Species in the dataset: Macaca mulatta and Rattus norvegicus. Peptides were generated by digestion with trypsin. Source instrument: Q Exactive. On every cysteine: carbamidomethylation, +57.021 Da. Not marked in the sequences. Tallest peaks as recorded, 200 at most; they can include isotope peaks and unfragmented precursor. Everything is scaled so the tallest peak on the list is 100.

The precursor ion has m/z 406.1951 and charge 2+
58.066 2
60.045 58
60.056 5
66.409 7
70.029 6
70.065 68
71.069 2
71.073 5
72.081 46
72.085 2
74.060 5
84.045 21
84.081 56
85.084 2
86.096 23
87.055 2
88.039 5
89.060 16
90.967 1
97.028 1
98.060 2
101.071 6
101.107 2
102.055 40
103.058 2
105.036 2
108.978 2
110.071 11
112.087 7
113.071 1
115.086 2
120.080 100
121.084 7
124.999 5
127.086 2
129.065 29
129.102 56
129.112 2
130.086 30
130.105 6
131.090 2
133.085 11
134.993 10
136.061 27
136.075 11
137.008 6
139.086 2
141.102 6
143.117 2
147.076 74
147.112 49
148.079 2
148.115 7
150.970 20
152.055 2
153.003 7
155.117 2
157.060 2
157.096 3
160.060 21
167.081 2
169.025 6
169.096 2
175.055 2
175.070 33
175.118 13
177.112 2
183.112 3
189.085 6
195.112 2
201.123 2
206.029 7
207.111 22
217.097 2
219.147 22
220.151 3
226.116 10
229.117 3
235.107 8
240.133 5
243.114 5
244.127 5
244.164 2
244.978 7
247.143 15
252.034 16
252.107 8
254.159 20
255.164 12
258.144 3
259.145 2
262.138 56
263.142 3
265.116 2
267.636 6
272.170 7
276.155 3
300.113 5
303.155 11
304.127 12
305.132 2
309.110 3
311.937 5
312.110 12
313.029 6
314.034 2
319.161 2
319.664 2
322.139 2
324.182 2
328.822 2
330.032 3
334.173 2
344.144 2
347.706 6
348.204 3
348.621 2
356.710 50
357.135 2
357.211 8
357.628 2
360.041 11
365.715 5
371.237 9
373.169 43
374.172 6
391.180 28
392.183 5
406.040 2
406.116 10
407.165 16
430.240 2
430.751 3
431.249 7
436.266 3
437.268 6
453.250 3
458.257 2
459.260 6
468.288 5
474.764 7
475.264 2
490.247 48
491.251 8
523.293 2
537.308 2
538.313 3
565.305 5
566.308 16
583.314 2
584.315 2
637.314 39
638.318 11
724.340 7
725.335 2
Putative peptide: SSFVEDK
Estimated probability: 99%
Mods: none
Theoretical neutral mass: 810.3759 Da
Precursor error: -0.4 ppm
Intensity explained: 56%
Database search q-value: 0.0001
Ions assigned: 60.05 -> a1, 72.08 -> Imm-V, 84.05 -> Imm-E-H2O, 84.08 -> Imm-K-NH3, 85.08 -> Imm-K-NH3 iso1, 88.04 -> Imm-D, 101.11 -> Imm-K, 102.06 -> Imm-E, 103.06 -> Imm-E iso1, 120.08 -> Imm-F, 121.08 -> Imm-F iso1, 129.10 -> y1-H2O, 130.09 -> y1-NH3, 130.11 -> y1-H2O iso1, 131.09 -> y1-NH3 iso1, 147.08 -> a2, 147.11 -> y1, 148.08 -> a2 iso1, 148.12 -> y1 iso1, 157.06 -> b2-H2O, 175.07 -> b2, 201.12 -> VE-CO internal, 207.11 -> SF-CO internal, 217.10 -> SF-H2O internal, 219.15 -> FV-CO internal, 220.15 -> FV-CO internal iso1, 229.12 -> VE internal, 235.11 -> SF internal, 244.13 -> y2-H2O, 247.14 -> FV internal, 262.14 -> y2, 263.14 -> y2 iso1, 304.13 -> b3-H2O, 305.13 -> b3-H2O iso1, 319.16 -> y5++, 322.14 -> b3, 334.17 -> SFV internal, 344.14 -> VED internal, 373.17 -> y3-H2O, 374.17 -> y3-H2O iso1, 391.18 -> y3, 392.18 -> y3 iso1, 490.25 -> y4, 491.25 -> y4 iso1, 637.31 -> y5, 638.32 -> y5 iso1, 724.34 -> y6